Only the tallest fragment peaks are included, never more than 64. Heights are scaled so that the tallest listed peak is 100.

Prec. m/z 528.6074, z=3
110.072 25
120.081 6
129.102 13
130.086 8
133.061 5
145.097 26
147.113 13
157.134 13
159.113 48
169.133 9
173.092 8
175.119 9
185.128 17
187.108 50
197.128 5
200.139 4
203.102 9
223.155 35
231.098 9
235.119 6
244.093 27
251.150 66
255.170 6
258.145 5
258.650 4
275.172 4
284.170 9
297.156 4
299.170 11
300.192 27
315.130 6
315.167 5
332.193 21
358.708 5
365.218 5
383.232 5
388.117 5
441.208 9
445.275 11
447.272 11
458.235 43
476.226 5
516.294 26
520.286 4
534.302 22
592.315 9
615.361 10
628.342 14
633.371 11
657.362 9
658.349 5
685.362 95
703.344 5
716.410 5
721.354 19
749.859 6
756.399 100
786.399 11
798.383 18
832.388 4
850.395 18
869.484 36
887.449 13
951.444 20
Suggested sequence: HIPVSVTEEM[Oxidation]IGQK (confidence 0.99)
Matched intensity: 39%
Backbone bonds with an ion: 11 of 13
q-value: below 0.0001
Source protein: Small ribosomal subunit protein uS19 (rpsS, A1B031)
Residues: 57-70
Organism: Paracoccus denitrificans
Observed mass: 1582.800 Da
Assigned peaks:
mz,ion
110.072,H immonium
129.102,y1-H2O
130.086,y1-NH3
147.113,y1
223.155,a2
251.150,b2
258.145,y2-NH3
258.650,b5-H2O^2
275.172,y2
299.170,internal IGQ
315.167,y3-NH3
332.193,y3
358.708,b7-H2O^2
445.275,y4
447.272,b4
476.226,y8^2
516.294,b5-H2O
534.302,b5
592.315,y5
615.361,b6-H2O
633.371,b6
703.344,y6-H2O
716.410,b7-H2O
721.354,y6
786.399,y7-CH4SO
832.388,y7-H2O
850.395,y7
887.449,y8-CH4SO
951.444,y8

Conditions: Sample source (organism): Paracoccus denitrificans SD1. Sample conditions: material: cells. The proteins had been digested by trypsin. Fragmentation by HCD; spectra measured on Orbitrap Exploris 480.